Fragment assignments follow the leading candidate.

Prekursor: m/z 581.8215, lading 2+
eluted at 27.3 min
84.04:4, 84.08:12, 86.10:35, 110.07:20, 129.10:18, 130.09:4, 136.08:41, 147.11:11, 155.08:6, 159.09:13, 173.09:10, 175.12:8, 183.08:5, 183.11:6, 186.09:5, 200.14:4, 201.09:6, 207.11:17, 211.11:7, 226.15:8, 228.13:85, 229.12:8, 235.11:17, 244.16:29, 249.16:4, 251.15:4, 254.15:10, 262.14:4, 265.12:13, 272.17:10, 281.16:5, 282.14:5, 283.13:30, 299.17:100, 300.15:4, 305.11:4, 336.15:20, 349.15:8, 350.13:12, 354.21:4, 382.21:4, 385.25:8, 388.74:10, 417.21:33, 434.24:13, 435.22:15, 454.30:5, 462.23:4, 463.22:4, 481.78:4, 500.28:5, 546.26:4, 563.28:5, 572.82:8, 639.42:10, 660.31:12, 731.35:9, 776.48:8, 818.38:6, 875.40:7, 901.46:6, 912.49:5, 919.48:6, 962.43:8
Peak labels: imm. E-18 = 84.04, imm. K-17 = 84.08, imm. L/I = 86.10, imm. H = 110.07, y1-18 = 129.10, y1-17 = 130.09, y1 = 147.11, imm. W = 159.09, a2 = 173.09, b2-18 = 183.08, b2 = 201.09, y2-18 = 226.15, y2 = 244.16, y7(2+) = 388.74, y4 = 454.30, y8(2+) = 481.78, prec-18(2+) = 572.82, y6 = 639.42, y7 = 776.48, b8-18 = 901.46, b8 = 919.48
Call: EAWHGKPLPK (0.99)
Precursor error: -0.9 ppm
Intensity explained: 29%
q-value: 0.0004
From protein: Transketolase (Tkt, P40142)
Protein positions: 255-264
Taxon: Mus musculus
Neutral mass: 1161.628 Da

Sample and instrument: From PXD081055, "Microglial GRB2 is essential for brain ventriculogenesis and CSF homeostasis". The sample under study is from Mus musculus. Sample conditions: material: whole brain; genotype: wild type (Grb2 fl/fl control). The enzyme used for digestion was trypsin. Run on Q Exactive Plus, fragmented with HCD.